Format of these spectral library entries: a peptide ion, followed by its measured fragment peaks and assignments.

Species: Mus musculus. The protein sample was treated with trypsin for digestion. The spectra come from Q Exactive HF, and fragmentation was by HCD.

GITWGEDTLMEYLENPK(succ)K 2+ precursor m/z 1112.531
{101.072, 234}
{102.055, 89} [imm. E]
{103.055, 66}
{104.053, 97} [imm. M]
{110.072, 700}
{115.087, 63}
{119.050, 83}
{120.081, 803}
{123.092, 66}
{125.071, 57}
{129.066, 98}
{129.103, 1000} [y1-H2O]
{130.065, 54}
{132.081, 50}
{136.076, 796} [imm. Y]
{140.118, 129}
{141.066, 52}
{141.102, 65}
{143.118, 148} [a2]
{147.113, 81} [y1]
{153.066, 76}
{155.118, 55}
{157.097, 54}
{158.092, 55}
{159.077, 58}
{159.092, 364} [imm. W]
{167.082, 155}
{167.118, 188}
{170.092, 211}
{171.113, 146} [b2]
{175.119, 53}
{181.061, 60}
{181.097, 57}
{183.113, 141}
{184.112, 66}
{184.145, 57}
{185.092, 85}
{186.088, 82}
{186.124, 55}
{187.072, 64}
{197.129, 47}
{198.088, 90}
{199.181, 84}
{200.105, 63}
{200.140, 277}
{201.087, 48}
{211.108, 78}
{212.103, 488}
{215.139, 118}
{216.098, 141}
{218.096, 101}
{223.156, 148}
{226.083, 61}
{226.119, 66}
{226.155, 198}
{228.135, 353}
{232.141, 94}
{240.098, 79}
{243.109, 47}
{243.136, 56}
{244.094, 52}
{244.166, 140} [a3]
{251.151, 154}
{254.151, 77} [b3-H2O]
{257.126, 50}
{258.107, 47}
{260.140, 138}
{265.119, 90}
{272.160, 161} [b3]
{283.144, 194}
{288.135, 139}
{292.129, 92}
{293.112, 206}
{295.141, 79}
{311.139, 99}
{311.174, 63}
{313.151, 86}
{314.145, 51}
{319.141, 65}
{325.188, 121}
{326.171, 83}
{329.183, 48}
{341.221, 64}
{359.156, 67}
{364.234, 59}
{372.262, 59}
{375.224, 49} [y2]
{406.199, 49} [EYL internal]
{440.240, 65}
{472.279, 418} [y3]
{547.237, 67}
{569.295, 59} [y4-NH3]
{571.324, 161}
{586.325, 135} [y4]
{698.345, 48} [y5-NH3]
{715.365, 81} [y5]
{828.454, 62} [y6]
{991.510, 72} [y7]
{1120.557, 64} [y8]
{1251.603, 73} [y9]
ID confidence: 0.98

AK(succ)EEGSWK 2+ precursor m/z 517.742
{102.055, 18} [imm. E]
{110.071, 120}
{115.051, 11}
{120.081, 15}
{125.607, 10}
{129.102, 234} [y1-H2O]
{130.065, 14}
{130.086, 109} [y1-NH3]
{136.076, 11}
{147.113, 188} [y1]
{149.045, 12}
{155.118, 17}
{159.077, 18}
{159.091, 163} [imm. W]
{165.102, 11}
{166.086, 22}
{167.054, 13}
{175.119, 59}
{183.112, 42}
{184.077, 17}
{184.097, 882}
{195.089, 11}
{200.139, 19}
{201.123, 14}
{211.107, 30}
{216.714, 17}
{216.751, 50}
{217.286, 39}
{217.309, 54}
{217.331, 16}
{221.083, 27}
{225.042, 21}
{229.118, 28}
{237.123, 74}
{239.089, 640}
{239.161, 45}
{240.136, 12}
{241.082, 17}
{246.123, 16}
{254.150, 26}
{255.135, 10}
{257.113, 134}
{259.092, 13}
{282.144, 43} [b2-H2O]
{283.126, 49} [b2-NH3]
{288.170, 23}
{298.154, 16}
{300.155, 173} [b2]
{301.140, 1000}
{304.694, 17}
{306.118, 13}
{313.128, 13}
{315.182, 16} [y2-H2O]
{316.166, 18} [y2-NH3]
{317.219, 18}
{324.148, 10}
{329.182, 11}
{330.164, 12}
{333.192, 136} [y2]
{340.151, 16}
{357.138, 16}
{358.160, 20}
{359.027, 13}
{367.123, 24}
{385.135, 33}
{403.145, 19} [EEGS internal]
{417.255, 14}
{418.994, 20}
{420.222, 53} [y3]
{423.703, 18}
{424.208, 31}
{429.198, 29} [b3]
{442.169, 14}
{459.233, 28} [y4-H2O]
{464.213, 34}
{467.735, 17}
{473.219, 35} [y7-H2O^2]
{477.246, 117} [y4]
{482.224, 40} [y7^2]
{488.234, 12}
{502.017, 21}
{503.012, 12}
{508.739, 12} [precursor-H2O^2]
{561.231, 17}
{571.214, 16}
{588.274, 27} [y5-H2O]
{606.285, 138} [y5]
{647.356, 19}
{709.333, 10}
{710.342, 28}
{717.319, 113} [y6-H2O]
{735.329, 337} [y6]
{963.436, 22} [y7]
ID confidence: 0.99

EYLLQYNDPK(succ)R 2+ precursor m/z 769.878
{101.071, 121} [imm. Q]
{102.056, 22} [a1]
{107.967, 14}
{110.071, 62}
{120.081, 136}
{129.102, 122}
{130.086, 16}
{131.118, 48}
{136.076, 155} [imm. Y]
{136.086, 11}
{147.113, 32}
{168.101, 25}
{175.119, 236} [y1]
{184.097, 94}
{199.180, 122} [LL-CO internal]
{200.139, 27}
{201.123, 17}
{202.085, 11}
{216.098, 26}
{216.770, 25}
{216.796, 88}
{220.097, 12}
{225.123, 28}
{227.175, 96} [LL internal]
{233.165, 144}
{235.116, 11}
{242.150, 170} [LQ internal]
{243.132, 13}
{247.108, 169}
{249.159, 37} [YL-CO internal]
{258.109, 26}
{261.159, 35}
{264.134, 21} [QY-CO internal]
{265.118, 684} [a2]
{275.102, 182} [b2-H2O]
{275.207, 13}
{277.155, 47} [YL internal]
{292.129, 22} [QY internal]
{293.112, 1000} [b2]
{304.691, 21}
{311.170, 15}
{326.170, 23} [PK(succ) internal]
{329.182, 11}
{342.202, 16}
{343.199, 13}
{346.244, 14}
{355.234, 61} [LLQ internal]
{360.191, 87}
{371.192, 21}
{383.237, 16}
{386.207, 16} [y2-NH3]
{388.186, 275} [b3-H2O]
{389.139, 13}
{390.235, 13}
{393.138, 13} [YND internal]
{400.266, 182}
{403.231, 17} [y2]
{405.206, 17}
{406.197, 385} [b3]
{421.170, 20}
{428.215, 13}
{440.250, 19}
{473.275, 31}
{482.274, 24} [y3-H2O]
{483.257, 86} [y3-NH3]
{491.282, 14} [a4]
{500.282, 986} [y3]
{501.738, 51} [y7-H2O^2]
{502.232, 15} [y7-NH3^2]
{503.188, 23}
{504.176, 20}
{519.280, 35} [b4]
{532.305, 31}
{534.255, 17}
{550.268, 13}
{598.281, 19} [y4-NH3]
{615.308, 83} [y4]
{629.333, 41} [b5-H2O]
{645.390, 27}
{652.296, 13}
{656.331, 17}
{670.303, 21}
{712.326, 17} [y5-NH3]
{729.351, 201} [y5]
{792.401, 86}
{858.492, 11}
{875.390, 11} [y6-NH3]
{876.398, 14}
{892.415, 394} [y6]
{903.420, 28}
{920.456, 45}
{921.444, 16}
{1002.461, 48} [y7-H2O]
{1003.448, 135} [y7-NH3]
{1020.473, 303} [y7]
{1033.533, 36}
{1046.591, 15}
{1098.515, 23}
{1133.555, 197} [y8]
{1246.638, 52} [y9]
ID confidence: 0.99

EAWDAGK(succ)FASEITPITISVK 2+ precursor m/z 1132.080
{101.071, 129} [AG-CO internal]
{102.055, 63} [a1]
{104.053, 59}
{110.072, 287}
{120.081, 480} [imm. F]
{129.066, 57} [AG internal]
{129.102, 627} [y1-H2O]
{130.065, 98}
{130.087, 127} [y1-NH3]
{136.076, 452}
{140.118, 85}
{147.113, 328} [y1]
{159.077, 63} [AS internal]
{159.092, 1000} [imm. W]
{167.082, 76}
{167.118, 125}
{170.092, 123}
{173.092, 100} [a2]
{183.077, 75} [b2-H2O]
{183.113, 113} [IS-H2O internal]
{183.149, 110} [PI-CO internal]
{184.097, 792}
{187.071, 102} [DA internal]
{187.087, 150}
{200.139, 134}
{201.087, 183} [b2]
{201.123, 69} [IS internal]
{211.144, 87} [PI internal]
{212.103, 268}
{215.139, 125} [IT internal]
{216.098, 78}
{218.096, 60}
{223.155, 60}
{226.155, 111}
{228.134, 205}
{244.092, 62} [DAG internal]
{244.166, 126}
{246.182, 112} [y2]
{251.151, 76}
{258.124, 64} [AW internal]
{261.120, 115}
{268.130, 63}
{283.144, 107}
{285.087, 119}
{286.139, 193} [GK(succ) internal]
{293.112, 125}
{294.181, 201} [ITP-H2O internal]
{302.114, 304} [WD internal]
{311.138, 59}
{312.192, 212} [ITP internal]
{313.152, 56}
{316.114, 90}
{319.141, 57}
{325.188, 70}
{333.213, 705} [y3]
{339.167, 69}
{341.159, 63}
{356.123, 62}
{357.177, 305} [AGK(succ) internal]
{369.156, 204} [b3-H2O]
{373.150, 258} [AWD internal]
{387.153, 183}
{395.233, 60}
{407.266, 93}
{425.278, 93} [ITPI internal]
{430.171, 68} [WDAG internal]
{433.208, 71} [GK(succ)F internal]
{438.176, 68}
{444.181, 99}
{446.298, 233} [y4]
{447.207, 76}
{454.193, 76}
{456.185, 56}
{472.203, 151} [DAGK(succ) internal]
{484.181, 305} [b4-H2O]
{486.225, 75}
{494.298, 85}
{502.187, 144}
{504.249, 60} [AGK(succ)F internal]
{508.314, 64}
{512.311, 61} [PITIS internal]
{528.205, 61}
{547.345, 425} [y5]
{555.219, 206} [b5-H2O]
{573.230, 130} [b5]
{593.369, 71}
{612.241, 102} [b6-H2O]
{629.265, 56}
{630.254, 87} [b6]
{647.279, 62}
{672.283, 80}
{757.483, 660} [y7]
{840.354, 101} [b7-H2O]
{858.363, 81} [b7]
{858.531, 250} [y8]
{971.618, 117} [y9]
{1100.662, 79} [y10]
{1187.692, 182} [y11]
{1258.729, 175} [y12]
{1405.796, 176} [y13]
ID confidence: 0.99

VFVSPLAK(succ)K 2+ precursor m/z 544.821
{101.071, 32}
{102.055, 23}
{103.055, 16}
{110.071, 148}
{115.086, 14}
{116.035, 11}
{120.071, 28}
{120.081, 803} [imm. F]
{129.067, 13}
{129.102, 107} [y1-H2O]
{130.065, 19}
{130.086, 41} [y1-NH3]
{133.061, 22}
{136.076, 73}
{143.119, 27}
{147.113, 51} [y1]
{156.076, 22}
{157.097, 19} [SP-CO internal]
{159.091, 28}
{159.112, 38} [VS-CO internal]
{166.086, 14}
{167.118, 11}
{168.102, 25}
{173.128, 43}
{175.119, 48}
{182.081, 29}
{183.113, 16}
{183.149, 44} [PL-CO internal]
{184.041, 32}
{184.097, 172}
{185.092, 21} [SP internal]
{187.108, 97} [VS internal]
{187.143, 16}
{197.128, 13}
{199.181, 14}
{200.140, 18}
{201.124, 27}
{204.134, 15}
{209.103, 12}
{211.144, 32} [PL internal]
{213.098, 34}
{215.139, 17}
{219.149, 1000} [a2]
{219.174, 26}
{225.098, 15}
{228.135, 14}
{247.144, 691} [b2]
{247.174, 22}
{257.114, 13}
{260.196, 13}
{266.151, 13}
{272.174, 22}
{275.208, 24}
{282.182, 38} [PLA internal]
{289.154, 21}
{298.178, 23} [SPL internal]
{299.208, 37}
{300.155, 59} [AK(succ) internal]
{301.194, 12}
{304.695, 38}
{316.166, 22} [FVS-H2O internal]
{328.703, 101} [y5^2]
{334.176, 37} [FVS internal]
{341.218, 12}
{346.211, 38} [b3]
{346.252, 15}
{355.969, 25}
{357.214, 22} [y2-H2O]
{369.214, 47} [SPLA internal]
{375.223, 172} [y2]
{383.963, 109}
{386.241, 37}
{446.261, 159} [y3]
{468.285, 25}
{492.271, 12}
{510.289, 64} [PLAK(succ) internal]
{511.301, 17}
{556.378, 55}
{559.344, 40} [y4]
{579.314, 23}
{597.324, 31}
{622.811, 14}
{634.319, 17}
{643.408, 33}
{656.398, 292} [y5]
{696.393, 28}
{725.419, 26} [y6-H2O]
{742.476, 34}
{743.430, 239} [y6]
{842.498, 173} [y7]
{989.571, 32} [y8]
ID confidence: 0.99